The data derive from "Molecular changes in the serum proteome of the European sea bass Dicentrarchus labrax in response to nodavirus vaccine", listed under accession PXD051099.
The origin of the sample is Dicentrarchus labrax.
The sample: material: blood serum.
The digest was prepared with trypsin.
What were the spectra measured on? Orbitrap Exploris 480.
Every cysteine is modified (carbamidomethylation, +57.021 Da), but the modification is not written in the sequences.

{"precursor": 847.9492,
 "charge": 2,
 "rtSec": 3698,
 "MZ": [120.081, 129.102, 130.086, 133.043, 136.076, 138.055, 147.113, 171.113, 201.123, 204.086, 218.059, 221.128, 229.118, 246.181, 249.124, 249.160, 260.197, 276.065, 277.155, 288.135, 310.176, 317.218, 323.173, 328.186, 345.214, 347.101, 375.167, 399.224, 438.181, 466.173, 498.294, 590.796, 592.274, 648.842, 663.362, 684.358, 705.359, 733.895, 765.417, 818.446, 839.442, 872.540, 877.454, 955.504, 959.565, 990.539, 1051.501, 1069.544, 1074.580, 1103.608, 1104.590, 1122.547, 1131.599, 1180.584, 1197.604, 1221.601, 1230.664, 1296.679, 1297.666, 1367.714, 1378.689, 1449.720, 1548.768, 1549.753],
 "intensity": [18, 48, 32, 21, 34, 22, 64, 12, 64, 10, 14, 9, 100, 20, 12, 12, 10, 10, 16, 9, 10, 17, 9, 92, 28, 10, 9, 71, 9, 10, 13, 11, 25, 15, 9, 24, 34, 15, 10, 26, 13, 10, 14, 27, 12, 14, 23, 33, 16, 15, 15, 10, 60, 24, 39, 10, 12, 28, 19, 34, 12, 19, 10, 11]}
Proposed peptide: DLVAVQNHIICDAVK
Chance of being right: 99%
Also possible: none close
Calculated monoisotopic mass: 1693.8821 Da; Precursor mass error: +1.0 ppm; Matched intensity: 69%; Cleavages seen: 12 of 14; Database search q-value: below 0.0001; Taxon: Dicentrarchus labrax; Measured neutral mass: 1693.884 Da; Residues the ladder does not order: D1-L2, C11-D12
Annotation:
* 147.113 = y1
* 246.181 = y2
* 317.218 = y3
* 592.274 = y5
* 705.359 = y6
* 818.446 = y7
* 955.504 = y8
* 1069.544 = y9
* 1197.604 = y10
* 1296.679 = y11
* 648.842 = y11++
* 1367.714 = y12
* 684.358 = y12++
* 733.895 = y13++
* 229.118 = b2
* 328.186 = b3
* 399.224 = b4
* 498.294 = b5
* 877.454 = b8
* 990.539 = b9
* 1103.608 = b10
* 1378.689 = b12
* 1449.720 = b13
* 1548.768 = b14
* 129.102 = y1-H2O
* 130.086 = y1-NH3
* 1180.584 = y10-NH3
* 590.796 = y10-NH3++
* 310.176 = b3-H2O
* 201.123 = a2
* 839.442 = parent-NH3++
* 171.113 = int VA
* 276.065 = int CD
* 347.101 = int CDA
* 133.043 = imm(C(cam))
Apparently also in the isolation window: FTGCVGDSGSLNAAVLK (2+, m/z 848.42): b2 249.124, y2 260.197, b4 466.173, y11 1074.580, y12 1131.599, y13 1230.664